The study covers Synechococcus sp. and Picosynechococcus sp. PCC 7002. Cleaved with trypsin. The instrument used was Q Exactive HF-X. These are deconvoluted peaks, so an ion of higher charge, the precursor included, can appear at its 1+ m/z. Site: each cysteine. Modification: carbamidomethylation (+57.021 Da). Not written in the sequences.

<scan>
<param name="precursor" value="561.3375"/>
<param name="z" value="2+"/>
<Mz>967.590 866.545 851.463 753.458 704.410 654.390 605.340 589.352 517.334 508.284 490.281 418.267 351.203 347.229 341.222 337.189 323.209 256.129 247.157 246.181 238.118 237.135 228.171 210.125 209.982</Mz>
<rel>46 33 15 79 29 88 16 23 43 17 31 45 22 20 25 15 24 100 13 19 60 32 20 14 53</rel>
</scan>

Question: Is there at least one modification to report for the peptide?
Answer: None to report.

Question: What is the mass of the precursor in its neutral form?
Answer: 1120.660 Da, calculated as (m/z − 1.00728) × 2.

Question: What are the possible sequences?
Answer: GPTLVHVATVK (high, 99%)

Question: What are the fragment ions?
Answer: 256.129 = b3, 654.390 = y6, 753.458 = y7, 238.118 = b3-H2O, 967.590 = y9, 418.267 = y4, 517.334 = y5, 866.545 = y8, 237.135 = int(VH), 704.410 = b7, 351.203 = b4-H2O, 228.171 = y2-H2O, 347.229 = y3, 246.181 = y2, 605.340 = b6

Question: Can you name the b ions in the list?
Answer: b3, b6 and b7.

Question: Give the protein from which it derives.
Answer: 1-deoxy-D-xylulose-5-phosphate synthase (dxs, B1XKC5, Picosynechococcus sp.), residues 273 to 283.